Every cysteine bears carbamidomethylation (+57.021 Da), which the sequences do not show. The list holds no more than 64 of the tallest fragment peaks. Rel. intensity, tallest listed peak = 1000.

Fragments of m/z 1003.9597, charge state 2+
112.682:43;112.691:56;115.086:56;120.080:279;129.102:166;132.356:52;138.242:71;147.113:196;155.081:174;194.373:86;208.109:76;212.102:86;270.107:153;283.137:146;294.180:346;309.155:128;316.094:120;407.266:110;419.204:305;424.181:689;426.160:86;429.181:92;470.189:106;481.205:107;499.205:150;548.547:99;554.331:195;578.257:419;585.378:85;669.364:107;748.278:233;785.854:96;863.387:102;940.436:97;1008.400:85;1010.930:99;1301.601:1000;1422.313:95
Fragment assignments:
120.080 immonium F
129.102 y1-H2O
147.113 y1
155.081 internal GP
208.109 b3-H2O
212.102 internal GPG
270.107 internal PGD
283.137 b4
294.180 y2
309.155 internal GPGP
407.266 y3
419.204 b6-H2O
424.181 internal PGPGD
470.189 internal PDEQ
554.331 y4
669.364 y5
748.278 internal PDEQYD
785.854 y13++
1301.601 y10
Putative peptide: AGPGPGPGDPDEQYDFLFK - high
Modifications: none
Elemental formula: C92H127N21O30
Monoisotopic mass: 2005.9058 Da
Mass error: -0.5 ppm
Share of listed intensity explained: 70%
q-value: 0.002
Precursor neutral mass: 2005.905 Da

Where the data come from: The sample was digested using trypsin. The instrument in this experiment was Orbitrap Fusion Lumos.